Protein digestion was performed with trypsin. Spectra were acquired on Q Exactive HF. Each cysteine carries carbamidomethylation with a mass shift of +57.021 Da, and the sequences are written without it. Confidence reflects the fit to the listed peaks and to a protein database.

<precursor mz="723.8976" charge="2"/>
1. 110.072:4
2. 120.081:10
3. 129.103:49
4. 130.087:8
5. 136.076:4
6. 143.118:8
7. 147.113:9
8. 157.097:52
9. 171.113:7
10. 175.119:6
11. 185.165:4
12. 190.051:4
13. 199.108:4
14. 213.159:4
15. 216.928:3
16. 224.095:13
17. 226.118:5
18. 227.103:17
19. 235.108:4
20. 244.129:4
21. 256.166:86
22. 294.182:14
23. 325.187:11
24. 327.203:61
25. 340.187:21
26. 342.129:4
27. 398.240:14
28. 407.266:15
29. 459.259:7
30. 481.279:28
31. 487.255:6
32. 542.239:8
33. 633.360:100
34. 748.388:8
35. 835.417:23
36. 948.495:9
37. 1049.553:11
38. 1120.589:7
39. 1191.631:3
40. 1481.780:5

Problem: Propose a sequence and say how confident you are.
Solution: [Carbamyl]-IVAATLSDPELFK, high

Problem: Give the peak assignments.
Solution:
- 633.360: y5
- 256.166: b2
- 327.203: b3
- 157.097: b1
- 129.103: a1
- 481.279: b5-H2O
- 835.417: y7
- 340.187: int(PEL)
- 227.103: int(PE)
- 407.266: y3
- 294.182: y2
- 398.240: b4
- 1049.553: y9
- 120.081: Imm-F
- 147.113: y1
- 130.087: y1-NH3
- 748.388: y6
- 143.118: int(VA-CO)
- 171.113: int(VA)
- 1120.589: y10
- 487.255: int(PELF)
- 226.118: int(AAT-H2O)
- 244.129: int(AAT)
- 342.129: int(DPE)
- 199.108: int(PE-CO)
- 1191.631: y11

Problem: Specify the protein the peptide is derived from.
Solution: Aspartate aminotransferase, cytoplasmic (Got1, P05201), residues 306 to 318.